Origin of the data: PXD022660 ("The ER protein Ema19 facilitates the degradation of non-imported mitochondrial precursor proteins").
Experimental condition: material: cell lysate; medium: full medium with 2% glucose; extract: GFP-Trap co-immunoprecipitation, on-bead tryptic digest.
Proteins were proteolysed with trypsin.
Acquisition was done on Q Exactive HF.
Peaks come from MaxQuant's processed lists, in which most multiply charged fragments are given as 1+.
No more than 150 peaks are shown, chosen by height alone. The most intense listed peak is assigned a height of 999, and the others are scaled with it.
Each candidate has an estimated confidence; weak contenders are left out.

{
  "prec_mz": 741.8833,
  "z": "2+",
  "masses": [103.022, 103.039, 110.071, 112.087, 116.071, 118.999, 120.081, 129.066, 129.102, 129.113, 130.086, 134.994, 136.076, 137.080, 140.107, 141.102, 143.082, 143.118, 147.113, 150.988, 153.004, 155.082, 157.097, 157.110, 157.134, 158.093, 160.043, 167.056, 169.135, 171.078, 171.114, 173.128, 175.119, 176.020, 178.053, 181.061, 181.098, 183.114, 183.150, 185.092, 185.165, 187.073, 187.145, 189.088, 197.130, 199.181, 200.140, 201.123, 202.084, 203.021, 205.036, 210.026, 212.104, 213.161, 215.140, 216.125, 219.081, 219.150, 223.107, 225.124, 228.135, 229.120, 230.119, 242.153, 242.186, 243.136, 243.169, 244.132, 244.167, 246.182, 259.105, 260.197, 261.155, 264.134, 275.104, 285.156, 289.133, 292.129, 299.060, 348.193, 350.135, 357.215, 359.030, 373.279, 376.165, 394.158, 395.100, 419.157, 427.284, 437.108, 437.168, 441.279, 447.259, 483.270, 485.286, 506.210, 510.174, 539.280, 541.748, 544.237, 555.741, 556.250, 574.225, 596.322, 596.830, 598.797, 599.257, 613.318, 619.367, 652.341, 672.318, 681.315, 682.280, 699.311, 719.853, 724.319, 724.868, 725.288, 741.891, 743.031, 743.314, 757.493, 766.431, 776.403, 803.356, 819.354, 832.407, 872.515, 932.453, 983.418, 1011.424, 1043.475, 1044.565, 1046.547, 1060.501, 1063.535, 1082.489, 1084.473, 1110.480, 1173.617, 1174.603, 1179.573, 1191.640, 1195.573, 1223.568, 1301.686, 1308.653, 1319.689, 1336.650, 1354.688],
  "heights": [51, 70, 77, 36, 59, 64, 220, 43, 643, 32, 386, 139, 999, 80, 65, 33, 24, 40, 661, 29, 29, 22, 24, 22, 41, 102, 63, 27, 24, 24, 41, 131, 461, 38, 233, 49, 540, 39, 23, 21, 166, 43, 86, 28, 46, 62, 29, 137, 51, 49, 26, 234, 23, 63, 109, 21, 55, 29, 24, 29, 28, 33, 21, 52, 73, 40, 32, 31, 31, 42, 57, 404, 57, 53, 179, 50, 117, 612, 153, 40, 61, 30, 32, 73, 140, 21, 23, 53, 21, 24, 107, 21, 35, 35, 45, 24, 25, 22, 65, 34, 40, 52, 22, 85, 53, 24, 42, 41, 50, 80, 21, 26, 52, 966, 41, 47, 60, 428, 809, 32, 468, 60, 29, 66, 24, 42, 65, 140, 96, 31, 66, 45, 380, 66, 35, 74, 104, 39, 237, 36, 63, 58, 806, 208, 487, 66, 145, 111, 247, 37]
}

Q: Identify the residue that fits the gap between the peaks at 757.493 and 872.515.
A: Observed difference: 115.022. Matching residue: aspartate (D). Residue mass: 115.027.

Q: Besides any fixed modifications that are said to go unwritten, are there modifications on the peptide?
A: No modifications to list.

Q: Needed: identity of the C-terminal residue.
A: Lysine, written K.

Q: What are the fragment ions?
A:
  147.113 y1
  260.197 y2
  373.279 y3
  757.493 y6
  872.515 y7
  1044.565 y9
  1191.640 y10
  596.322 y10 2+
  1319.689 y11
  292.129 b2
  1011.424 b8
  506.210 b8 2+
  1110.480 b9
  555.741 b9 2+
  1223.568 b10
  1336.650 b11
  129.102 y1-H2O
  130.086 y1-NH3
  242.186 y2-H2O
  243.169 y2-NH3
  1173.617 y10-H2O
  1174.603 y10-NH3
  1301.686 y11-H2O
  275.104 b2-NH3
  264.134 a2
  983.418 a8
  1082.489 a9
  1195.573 a10
  1308.653 a11
  185.165 int(VL-CO)
  201.123 int(EV-CO)
  213.161 int(VL)
  229.120 int(EV)
  112.087 imm. R-NH3
  120.081 imm. F
  129.113 imm. R
  136.076 imm. Y
  137.080 imm. Y M+1

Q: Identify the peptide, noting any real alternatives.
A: YQFGDDREVLLK (0.99)

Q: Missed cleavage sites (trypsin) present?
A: 1, on the C-terminal side of R7.

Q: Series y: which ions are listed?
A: y1, y2, y3, y6, y7, y9, y10 and y11.

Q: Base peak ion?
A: The peak at m/z 136.076 is assigned to imm. Y, which represents the immonium ion of tyrosine.